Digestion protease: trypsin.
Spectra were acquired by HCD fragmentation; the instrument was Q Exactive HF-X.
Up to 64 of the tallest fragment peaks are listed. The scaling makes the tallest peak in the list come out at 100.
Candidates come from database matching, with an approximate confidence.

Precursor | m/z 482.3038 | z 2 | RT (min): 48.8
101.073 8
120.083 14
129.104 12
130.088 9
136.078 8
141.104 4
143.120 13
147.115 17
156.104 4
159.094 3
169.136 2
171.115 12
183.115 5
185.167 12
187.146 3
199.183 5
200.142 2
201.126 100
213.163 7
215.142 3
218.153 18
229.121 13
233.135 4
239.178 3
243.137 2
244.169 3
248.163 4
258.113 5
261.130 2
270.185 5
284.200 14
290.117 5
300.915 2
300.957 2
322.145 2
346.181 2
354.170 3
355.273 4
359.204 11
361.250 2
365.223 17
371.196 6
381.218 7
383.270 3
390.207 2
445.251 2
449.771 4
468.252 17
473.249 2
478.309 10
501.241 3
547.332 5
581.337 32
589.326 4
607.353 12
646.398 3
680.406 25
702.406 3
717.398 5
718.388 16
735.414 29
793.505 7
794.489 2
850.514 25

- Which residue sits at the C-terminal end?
  Lysine (K)

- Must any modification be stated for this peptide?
  None to report.

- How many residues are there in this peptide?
  Residues: 9.

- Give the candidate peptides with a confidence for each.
  LGLVISYAK
Posterior probability: 99%

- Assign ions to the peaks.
  201.126 -> y2-NH3 | 581.337 -> y5 | 850.514 -> y8 | 680.406 -> y6 | 218.153 -> y2 | 147.115 -> y1 | 468.252 -> y4 | 284.200 -> b3 | 143.120 -> a2 | 185.167 -> internal-LV-CO | 171.115 -> b2 | 129.104 -> y1-H2O | 130.088 -> y1-NH3 | 136.078 -> Y immonium | 381.218 -> y3 | 213.163 -> internal-LV | 270.185 -> internal-GLV | 355.273 -> a4 | 383.270 -> b4 | 200.142 -> y2-H2O | 322.145 -> internal-SYA
Another precursor seems to contribute: DIQEIFAK (2+, m/z 482.27): 229.121 -> b2 | 365.223 -> y3 | 478.309 -> y4 | 607.353 -> y5 | 735.414 -> y6